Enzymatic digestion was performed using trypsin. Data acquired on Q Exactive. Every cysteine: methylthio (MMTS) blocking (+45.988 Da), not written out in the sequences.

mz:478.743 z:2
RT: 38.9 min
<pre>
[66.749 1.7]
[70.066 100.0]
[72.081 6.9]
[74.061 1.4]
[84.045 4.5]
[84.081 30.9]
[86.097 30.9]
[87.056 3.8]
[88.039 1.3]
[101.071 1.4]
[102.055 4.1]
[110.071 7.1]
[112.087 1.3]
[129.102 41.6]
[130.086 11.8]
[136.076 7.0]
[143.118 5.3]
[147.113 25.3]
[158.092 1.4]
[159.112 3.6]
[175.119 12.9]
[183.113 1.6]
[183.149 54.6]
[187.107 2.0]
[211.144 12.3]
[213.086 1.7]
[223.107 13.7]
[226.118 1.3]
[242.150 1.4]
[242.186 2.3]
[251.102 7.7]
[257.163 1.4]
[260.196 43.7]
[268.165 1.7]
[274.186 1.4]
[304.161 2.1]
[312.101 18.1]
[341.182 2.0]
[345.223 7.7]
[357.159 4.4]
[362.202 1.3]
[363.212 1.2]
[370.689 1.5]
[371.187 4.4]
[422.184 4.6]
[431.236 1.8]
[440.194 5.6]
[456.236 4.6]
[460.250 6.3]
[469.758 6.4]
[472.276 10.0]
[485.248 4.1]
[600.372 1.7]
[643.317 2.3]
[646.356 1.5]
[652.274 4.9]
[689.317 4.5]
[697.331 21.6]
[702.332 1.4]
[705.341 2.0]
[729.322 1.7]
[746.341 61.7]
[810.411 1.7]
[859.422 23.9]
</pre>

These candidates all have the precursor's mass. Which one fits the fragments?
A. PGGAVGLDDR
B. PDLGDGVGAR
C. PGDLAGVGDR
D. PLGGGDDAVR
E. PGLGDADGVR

D, sequence PLGGGDDAVR.

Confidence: almost certain, 99%
Peak annotations:
| m/z | ion |
|---|---|
| 175.119 | y1 |
| 274.186 | y2 |
| 345.223 | y3 |
| 460.250 | y4 |
| 689.317 | y7 |
| 746.341 | y8 |
| 859.422 | y9 |
| 211.144 | b2 |
| 268.165 | b3 |
| 158.092 | y1-NH3 |
| 257.163 | y2-NH3 |
| 729.322 | y8-NH3 |
| 183.149 | a2 |
| 70.066 | immonium P |
| 72.081 | immonium V |
| 86.097 | immonium L/I |
| 88.039 | immonium D |
| 112.087 | immonium R-NH3 |